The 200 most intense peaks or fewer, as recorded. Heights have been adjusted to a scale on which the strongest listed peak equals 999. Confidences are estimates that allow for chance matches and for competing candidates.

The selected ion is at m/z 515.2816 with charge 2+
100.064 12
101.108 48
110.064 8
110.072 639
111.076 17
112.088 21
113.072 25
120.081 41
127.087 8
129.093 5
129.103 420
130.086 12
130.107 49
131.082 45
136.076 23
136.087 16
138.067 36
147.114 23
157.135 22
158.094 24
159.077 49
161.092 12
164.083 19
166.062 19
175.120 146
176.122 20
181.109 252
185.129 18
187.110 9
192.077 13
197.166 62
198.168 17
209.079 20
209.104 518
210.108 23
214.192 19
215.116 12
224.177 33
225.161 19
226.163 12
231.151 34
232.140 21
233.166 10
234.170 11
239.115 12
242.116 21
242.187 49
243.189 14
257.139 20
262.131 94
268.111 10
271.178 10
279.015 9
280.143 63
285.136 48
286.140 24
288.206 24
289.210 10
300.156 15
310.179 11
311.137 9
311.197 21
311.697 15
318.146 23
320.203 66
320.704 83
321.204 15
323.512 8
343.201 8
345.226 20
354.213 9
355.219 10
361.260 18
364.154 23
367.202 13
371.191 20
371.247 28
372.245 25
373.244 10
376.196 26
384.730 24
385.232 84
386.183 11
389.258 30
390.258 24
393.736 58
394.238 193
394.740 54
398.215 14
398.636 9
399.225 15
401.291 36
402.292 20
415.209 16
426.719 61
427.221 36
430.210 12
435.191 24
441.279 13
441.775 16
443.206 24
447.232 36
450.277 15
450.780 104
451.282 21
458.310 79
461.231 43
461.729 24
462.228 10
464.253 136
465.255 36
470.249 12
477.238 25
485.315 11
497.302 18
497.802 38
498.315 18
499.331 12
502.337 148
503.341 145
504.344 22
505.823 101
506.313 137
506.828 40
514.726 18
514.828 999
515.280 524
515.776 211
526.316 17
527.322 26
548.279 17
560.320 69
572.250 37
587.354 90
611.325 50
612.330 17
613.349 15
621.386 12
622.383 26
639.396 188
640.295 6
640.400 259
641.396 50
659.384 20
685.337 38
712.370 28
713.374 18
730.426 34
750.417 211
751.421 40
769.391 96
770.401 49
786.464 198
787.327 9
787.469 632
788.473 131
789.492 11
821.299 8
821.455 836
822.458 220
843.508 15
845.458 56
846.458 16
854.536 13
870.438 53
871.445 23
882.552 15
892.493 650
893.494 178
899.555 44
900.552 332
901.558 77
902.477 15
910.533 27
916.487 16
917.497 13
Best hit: HAAYEIIGR [0.99]
Modified residues: none | Monoisotopic mass: 1028.5403 Da | Explained intensity: 39% | Cleavages seen: 8 of 8 | From protein: L-lactate dehydrogenase (ldh, P62051) | Order not fixed by the main ion series: none
Labelled peaks: 175.120 y1 +R, 232.140 y2 +G, 345.226 y3 +I, 458.310 y4 +I, 587.354 y5 +E, 750.417 y6 +Y, 821.455 y7 +A, 892.493 y8 +A, 209.104 b2 +HA, 280.143 b3 +A, 443.206 b4 +Y, 572.250 b5 +E, 685.337 b6 +I, 158.094 y1-NH3, 215.116 y2-NH3, 367.202 y6-NH3++, 262.131 b3-H2O, 181.109 a2, 415.209 a4, 515.280 parent++, 364.154 int(AYE), 435.191 int(AAYE), 477.238 int(AYEI), 110.072 imm H, 112.088 imm R-NH3, 136.076 imm Y, 111.076 imm H M+1, 176.122 y1 M+1, 210.108 b2 M+1, 751.421 y6 M+1, 822.458 y7 M+1, 893.494 y8 M+1
Probably mixed in: KLFHTLLR (2+), giving 242.187 b2, 288.206 y2, 389.258 b3, 401.291 y3, 502.337 y4, 526.316 b4, 639.396 y5, 786.464 y6, 899.555 y7

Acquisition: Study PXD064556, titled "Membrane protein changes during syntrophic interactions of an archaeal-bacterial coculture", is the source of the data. The study covers Nitratidesulfovibrio vulgaris str. Hildenborough and Methanococcus maripaludis S2. Sample conditions: material: whole cells; medium: CCMA medium, anaerobic, 37 °C; time: stationary phase. Proteins were digested with trypsin. MS/MS on Orbitrap Exploris 480, fragmentation by HCD.